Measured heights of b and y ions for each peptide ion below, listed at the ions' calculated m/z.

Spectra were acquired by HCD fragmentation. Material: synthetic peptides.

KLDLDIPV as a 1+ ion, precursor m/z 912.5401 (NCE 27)
215.139 4 y2
357.213 3 b3
470.297 8 b4
585.324 27 b5
698.408 100 b6
795.461 3 b7

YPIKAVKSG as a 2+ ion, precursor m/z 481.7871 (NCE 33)
163.071 37 y2
261.123 25 b2
291.166 21 y3
295.187 4 y6²⁺
351.729 6 y7²⁺
374.207 5 b3
390.235 9 y4
400.255 100 y8²⁺
400.755 42 b7²⁺
444.271 9 b8²⁺
461.272 24 y5
573.340 10 b5
589.367 60 y6
672.408 16 b6
702.451 34 y7
799.504 25 y8
800.503 15 b7

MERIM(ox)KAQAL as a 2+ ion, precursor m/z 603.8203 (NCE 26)
132.102 7 y1
203.139 9 y2
261.090 4 b2
331.198 12 y3
417.191 7 b3
438.725 13 b7²⁺
473.779 15 y8²⁺
502.754 51 b8²⁺
530.276 17 b4
538.273 100 b9²⁺
677.311 31 b5
805.406 28 b6
876.443 37 b7
1004.502 13 b8

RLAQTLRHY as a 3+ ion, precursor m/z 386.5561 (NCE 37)
182.081 36 y1
235.148 2 b4²⁺
270.192 90 b2
319.140 42 y2
341.230 100 b3
345.190 2 y5²⁺
420.264 51 b7²⁺
469.288 36 b4
475.241 33 y3
488.794 4 b8²⁺
570.336 24 b5
588.325 40 y4
683.420 27 b6
689.373 39 y5
817.432 5 y6
839.521 9 b7
888.469 3 y7

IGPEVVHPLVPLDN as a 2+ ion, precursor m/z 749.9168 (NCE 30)
133.061 13 y1
171.113 2 b2
248.088 25 y2
361.172 5 y3
397.208 2 b4
458.225 100 y4
471.774 2 b9²⁺
496.277 4 b5
521.308 5 b10²⁺
557.293 6 y5
569.835 3 b11²⁺
595.345 3 b6
626.377 1 b12²⁺
664.864 4 y12²⁺
683.890 1 b13²⁺
732.404 27 b7
767.430 5 y7
829.457 3 b8
904.489 4 y8
942.541 9 b9
1003.557 3 y9
1041.609 71 b10
1102.625 3 y10
1138.662 2 b11
1231.668 1 y11
1251.746 9 b12
1366.773 4 b13
1385.742 3 y13

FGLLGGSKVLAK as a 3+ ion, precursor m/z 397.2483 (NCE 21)
147.113 3 y1
205.097 10 b2
218.150 2 y2
318.181 5 b3
331.234 1 y3
351.729 1 y7²⁺
380.240 13 y8²⁺
430.302 1 y4
436.782 30 y9²⁺
493.324 29 y10²⁺
521.835 100 y11²⁺
702.451 2 y7
759.472 11 y8
859.504 1 b9
872.556 2 y9

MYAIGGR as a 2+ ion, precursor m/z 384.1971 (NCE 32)
175.119 10 y1
232.140 2 y2
289.162 21 y3
295.111 13 b2
366.148 7 b3
402.246 29 y4
473.283 100 y5
636.346 42 y6

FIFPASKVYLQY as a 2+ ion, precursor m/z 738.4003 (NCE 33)
182.081 13 y1
261.160 100 b2
310.140 12 y2
408.228 6 b3
423.224 2 y3
505.281 2 b4
534.790 24 y9²⁺
576.318 1 b5
608.324 10 y10²⁺
791.445 2 b7
813.451 3 y6
890.513 6 b8
900.483 11 y7
971.520 12 y8
1053.577 8 b9
1068.572 50 y9
1166.661 4 b10
1215.641 9 y10